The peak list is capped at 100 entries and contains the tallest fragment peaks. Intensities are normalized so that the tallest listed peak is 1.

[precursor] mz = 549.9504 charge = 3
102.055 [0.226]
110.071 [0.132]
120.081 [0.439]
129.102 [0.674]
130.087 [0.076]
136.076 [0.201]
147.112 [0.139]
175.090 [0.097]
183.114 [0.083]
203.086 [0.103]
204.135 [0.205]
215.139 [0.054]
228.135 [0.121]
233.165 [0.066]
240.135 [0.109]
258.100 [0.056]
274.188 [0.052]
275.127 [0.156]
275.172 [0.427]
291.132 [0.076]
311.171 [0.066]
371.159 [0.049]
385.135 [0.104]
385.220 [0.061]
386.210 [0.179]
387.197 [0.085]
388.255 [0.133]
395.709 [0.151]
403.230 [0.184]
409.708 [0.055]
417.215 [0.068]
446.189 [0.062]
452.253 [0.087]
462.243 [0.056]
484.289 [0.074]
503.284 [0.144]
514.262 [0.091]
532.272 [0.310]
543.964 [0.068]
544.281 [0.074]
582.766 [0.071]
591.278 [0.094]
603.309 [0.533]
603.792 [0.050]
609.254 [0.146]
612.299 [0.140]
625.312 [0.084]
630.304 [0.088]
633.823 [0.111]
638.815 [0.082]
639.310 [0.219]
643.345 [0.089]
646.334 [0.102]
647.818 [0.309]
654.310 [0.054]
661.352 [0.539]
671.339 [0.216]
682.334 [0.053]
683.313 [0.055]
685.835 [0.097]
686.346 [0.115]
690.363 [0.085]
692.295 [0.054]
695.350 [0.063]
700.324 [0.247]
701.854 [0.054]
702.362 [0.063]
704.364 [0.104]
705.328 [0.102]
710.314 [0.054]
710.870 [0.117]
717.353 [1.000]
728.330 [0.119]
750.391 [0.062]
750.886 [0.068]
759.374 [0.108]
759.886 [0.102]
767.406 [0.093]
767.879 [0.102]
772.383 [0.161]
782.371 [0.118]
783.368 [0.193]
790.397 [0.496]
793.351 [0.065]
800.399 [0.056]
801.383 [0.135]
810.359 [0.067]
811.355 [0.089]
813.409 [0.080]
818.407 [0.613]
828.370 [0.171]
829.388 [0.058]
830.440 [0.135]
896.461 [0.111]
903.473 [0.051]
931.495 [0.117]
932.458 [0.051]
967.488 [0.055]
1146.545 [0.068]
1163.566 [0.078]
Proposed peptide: LNEKGEFLNAEQGAK
Probability correct: 0.99
PTMs: none | Chemical formula: C71H114N20O25 | Share of listed intensity explained: 49% | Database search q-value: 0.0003 | Protein's organism: Cellulophaga lytica | Observed mass: 1646.829 Da | Termini: one end was not made by the enzyme
What each peak is: {"immonium E": 102.055, "immonium F": 120.081, "y1-H2O+": 129.102, "y1-NH3+": 130.087, "y1+": 147.112, "b2+": 228.135, "y3+": 275.172, "y4-H2O+": 385.220, "y4-NH3+": 386.210, "y4+": 403.230, "b7++": 409.708, "y5-H2O+": 514.262, "y5+": 532.272, "p-NH3+++": 544.281, "y6+": 603.309, "a6+": 643.345, "y12++": 646.334, "b6-NH3+": 654.310, "b6+": 671.339, "y7-NH3+": 700.324, "y13-H2O++": 701.854, "y13-H2O++ M+1": 702.362, "y13++": 710.870, "y7+": 717.353, "y14-NH3++": 759.374, "y14++": 767.879, "b7-H2O+": 800.399, "b7-NH3+": 801.383, "y8-NH3+": 813.409, "b7+": 818.407, "y8+": 830.440, "b8+": 931.495, "y11-NH3+": 1146.545, "y11+": 1163.566}

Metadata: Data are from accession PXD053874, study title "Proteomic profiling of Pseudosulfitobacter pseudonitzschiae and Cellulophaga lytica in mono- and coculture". Species in the dataset: Cellulophaga lytica and Pseudosulfitobacter pseudonitzschiae. The sample: material: cells from agar colonies; medium: RMAR agar (1.2% agar). The digesting enzyme was trypsin. Mass spectrometer Orbitrap Exploris 480, fragmentation HCD.